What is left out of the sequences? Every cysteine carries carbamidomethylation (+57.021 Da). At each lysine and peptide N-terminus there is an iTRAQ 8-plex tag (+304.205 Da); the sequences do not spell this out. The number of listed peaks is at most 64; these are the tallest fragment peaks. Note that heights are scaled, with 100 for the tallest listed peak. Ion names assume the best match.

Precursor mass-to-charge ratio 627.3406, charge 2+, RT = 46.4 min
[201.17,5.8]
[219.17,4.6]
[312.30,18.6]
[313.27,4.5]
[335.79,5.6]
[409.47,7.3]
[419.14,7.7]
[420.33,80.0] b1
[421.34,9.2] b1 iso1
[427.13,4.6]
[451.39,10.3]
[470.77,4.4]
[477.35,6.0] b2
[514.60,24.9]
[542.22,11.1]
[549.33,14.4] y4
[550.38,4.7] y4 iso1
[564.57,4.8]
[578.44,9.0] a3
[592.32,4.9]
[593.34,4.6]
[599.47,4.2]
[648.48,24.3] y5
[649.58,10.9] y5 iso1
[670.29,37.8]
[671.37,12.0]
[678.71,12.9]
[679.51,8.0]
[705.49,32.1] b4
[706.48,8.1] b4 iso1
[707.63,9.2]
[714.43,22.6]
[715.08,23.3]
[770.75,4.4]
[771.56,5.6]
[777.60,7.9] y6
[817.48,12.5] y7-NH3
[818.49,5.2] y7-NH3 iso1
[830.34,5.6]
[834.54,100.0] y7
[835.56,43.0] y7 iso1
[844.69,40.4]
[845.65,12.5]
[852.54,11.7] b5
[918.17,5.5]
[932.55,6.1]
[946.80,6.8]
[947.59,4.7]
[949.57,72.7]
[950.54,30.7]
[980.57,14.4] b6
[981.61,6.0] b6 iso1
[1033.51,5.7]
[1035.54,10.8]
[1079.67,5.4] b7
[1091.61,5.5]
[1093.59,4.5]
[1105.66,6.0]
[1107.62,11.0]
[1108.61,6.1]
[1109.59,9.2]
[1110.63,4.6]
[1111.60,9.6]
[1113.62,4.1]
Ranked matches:
- DGEVFQVR (confidence 99%)
Precursor mass error: -4.2 ppm; Matched intensity: 43%; From protein: Neuralized-like protein 4 (Neurl4, D4A198); Position in protein: 564-571; Neutral mass: 1252.667 Da; Stretches of unproven order: none

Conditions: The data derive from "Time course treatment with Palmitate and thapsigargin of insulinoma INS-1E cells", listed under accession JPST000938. Sample: Rattus rattus. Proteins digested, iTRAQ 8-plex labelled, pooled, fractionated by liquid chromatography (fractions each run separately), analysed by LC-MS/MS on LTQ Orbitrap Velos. Sample details: material: INS-1E insulinoma cells; strain: INS-1E. Protease for the digest: trypsin. Precursors were fragmented using CID; instrument: LTQ Orbitrap Velos. MS2 resolution: low (0.5 m/z tolerance).